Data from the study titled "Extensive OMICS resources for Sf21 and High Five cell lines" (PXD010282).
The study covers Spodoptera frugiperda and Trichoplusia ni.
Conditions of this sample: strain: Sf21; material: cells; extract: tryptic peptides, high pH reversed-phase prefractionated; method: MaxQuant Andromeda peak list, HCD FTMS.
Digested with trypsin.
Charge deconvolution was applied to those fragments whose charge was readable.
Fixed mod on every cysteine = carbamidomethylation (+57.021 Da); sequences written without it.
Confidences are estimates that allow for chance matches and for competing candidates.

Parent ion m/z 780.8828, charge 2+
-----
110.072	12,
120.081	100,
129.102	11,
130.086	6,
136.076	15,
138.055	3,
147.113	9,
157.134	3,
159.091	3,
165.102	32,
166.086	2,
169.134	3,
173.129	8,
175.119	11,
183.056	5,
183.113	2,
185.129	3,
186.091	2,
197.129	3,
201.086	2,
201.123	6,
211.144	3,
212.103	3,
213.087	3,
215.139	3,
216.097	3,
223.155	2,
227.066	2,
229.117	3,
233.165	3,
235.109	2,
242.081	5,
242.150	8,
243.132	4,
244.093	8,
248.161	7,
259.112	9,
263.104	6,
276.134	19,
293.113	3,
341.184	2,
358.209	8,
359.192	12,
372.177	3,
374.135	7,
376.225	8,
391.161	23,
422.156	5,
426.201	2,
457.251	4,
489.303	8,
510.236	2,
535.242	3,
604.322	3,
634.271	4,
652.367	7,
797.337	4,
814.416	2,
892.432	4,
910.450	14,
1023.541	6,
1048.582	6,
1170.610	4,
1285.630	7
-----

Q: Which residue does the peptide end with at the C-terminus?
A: That is lysine (K).

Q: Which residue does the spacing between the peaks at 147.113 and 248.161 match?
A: The observed gap, 101.048, agrees with the residue mass of threonine (T), 101.048.

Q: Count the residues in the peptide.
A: Residues: 12.

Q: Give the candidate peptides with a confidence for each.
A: FQDFIEEYIQTK
Confidence: 0.99
Alternatives: none in contention

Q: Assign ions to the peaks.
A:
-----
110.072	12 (unknown),
120.081	100 (imm. F),
129.102	11 (y1-H2O),
130.086	6 (y1-NH3),
136.076	15 (imm. Y),
138.055	3 (unknown),
147.113	9 (y1),
157.134	3 (unknown),
159.091	3 (unknown),
165.102	32 (unknown),
166.086	2 (unknown),
169.134	3 (unknown),
173.129	8 (unknown),
175.119	11 (unknown),
183.056	5 (unknown),
183.113	2 (unknown),
185.129	3 (unknown),
186.091	2 (unknown),
197.129	3 (unknown),
201.086	2 (unknown),
201.123	6 (unknown),
211.144	3 (unknown),
212.103	3 (unknown),
213.087	3 (unknown),
215.139	3 (int(IE-CO)),
216.097	3 (int(QD-CO)),
223.155	2 (unknown),
227.066	2 (unknown),
229.117	3 (unknown),
233.165	3 (unknown),
235.109	2 (int(DF-CO)),
242.081	5 (unknown),
242.150	8 (int(IQ)),
243.132	4 (int(IE)),
244.093	8 (int(QD)),
248.161	7 (y2),
259.112	9 (unknown),
263.104	6 (int(DF)),
276.134	19 (b2),
293.113	3 (int(EY)),
341.184	2 (unknown),
358.209	8 (y3-H2O),
359.192	12 (y3-NH3),
372.177	3 (int(IEE)),
374.135	7 (b3-NH3),
376.225	8 (unknown),
391.161	23 (b3),
422.156	5 (int(EEY)),
426.201	2 (unknown),
457.251	4 (unknown),
489.303	8 (y4),
510.236	2 (unknown),
535.242	3 (int(IEEY)),
604.322	3 (unknown),
634.271	4 (unknown),
652.367	7 (y5),
797.337	4 (unknown),
814.416	2 (unknown),
892.432	4 (unknown),
910.450	14 (y7),
1023.541	6 (y8),
1048.582	6 (unknown),
1170.610	4 (y9),
1285.630	7 (y10)
-----